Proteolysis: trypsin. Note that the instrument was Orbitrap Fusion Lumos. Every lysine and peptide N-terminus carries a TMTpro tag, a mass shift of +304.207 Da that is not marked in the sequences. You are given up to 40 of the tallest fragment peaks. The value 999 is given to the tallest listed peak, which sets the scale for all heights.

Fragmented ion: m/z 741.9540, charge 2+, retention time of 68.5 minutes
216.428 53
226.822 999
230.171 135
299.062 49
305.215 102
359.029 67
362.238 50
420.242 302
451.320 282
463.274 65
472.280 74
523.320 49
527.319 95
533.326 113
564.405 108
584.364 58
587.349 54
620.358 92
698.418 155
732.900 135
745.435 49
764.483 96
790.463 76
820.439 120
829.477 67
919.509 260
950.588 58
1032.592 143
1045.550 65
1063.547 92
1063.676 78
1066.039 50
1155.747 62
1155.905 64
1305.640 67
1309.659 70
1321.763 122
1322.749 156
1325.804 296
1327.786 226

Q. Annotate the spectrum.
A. 451.320 -> y1, 564.405 -> y2, 764.483 -> y4, 950.588 -> y6, 1063.676 -> y7, 420.242 -> b1, 533.326 -> b2, 620.358 -> b3, 790.463 -> b5, 919.509 -> b6, 1032.592 -> b7, 305.215 -> intact tag

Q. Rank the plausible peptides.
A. DLSVAELK
Certainty: 99%

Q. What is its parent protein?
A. Large ribosomal subunit protein uL29 (rpmC, Q6MJ22), residues 8 to 15.

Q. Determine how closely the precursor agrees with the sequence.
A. Calc. m/z 741.9548, error -1.1 ppm.

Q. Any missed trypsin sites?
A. None.